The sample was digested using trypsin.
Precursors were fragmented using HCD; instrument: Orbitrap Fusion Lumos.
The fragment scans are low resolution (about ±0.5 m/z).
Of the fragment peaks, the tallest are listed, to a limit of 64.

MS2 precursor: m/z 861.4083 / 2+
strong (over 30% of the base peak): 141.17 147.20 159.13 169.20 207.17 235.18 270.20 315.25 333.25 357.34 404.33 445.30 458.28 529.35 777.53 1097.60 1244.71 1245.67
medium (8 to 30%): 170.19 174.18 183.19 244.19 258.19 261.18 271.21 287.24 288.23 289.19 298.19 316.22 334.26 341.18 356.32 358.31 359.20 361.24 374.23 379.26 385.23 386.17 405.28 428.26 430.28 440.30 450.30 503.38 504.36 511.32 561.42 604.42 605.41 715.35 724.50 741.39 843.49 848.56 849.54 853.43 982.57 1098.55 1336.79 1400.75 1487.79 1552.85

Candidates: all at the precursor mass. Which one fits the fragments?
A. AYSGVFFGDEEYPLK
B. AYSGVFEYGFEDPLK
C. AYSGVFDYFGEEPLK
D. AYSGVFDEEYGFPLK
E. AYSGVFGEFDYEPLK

Which one? D, AYSGVFDEEYGFPLK.

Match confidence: 99%
Peak annotations:
y3+	357.34
y10+	1244.71
a2+	207.17
y1+	147.20
y10+ 13C	1245.67
y9+	1097.60
b2+	235.18
y4+	504.36
b4-H2O+	361.24
y6+	724.50
y5+	561.42
y13+	1487.79
y7+	853.43
y8+	982.57
b4+	379.26
y9+ 13C	1098.55
a5+	450.30
y3+ 13C	358.31
y12+	1400.75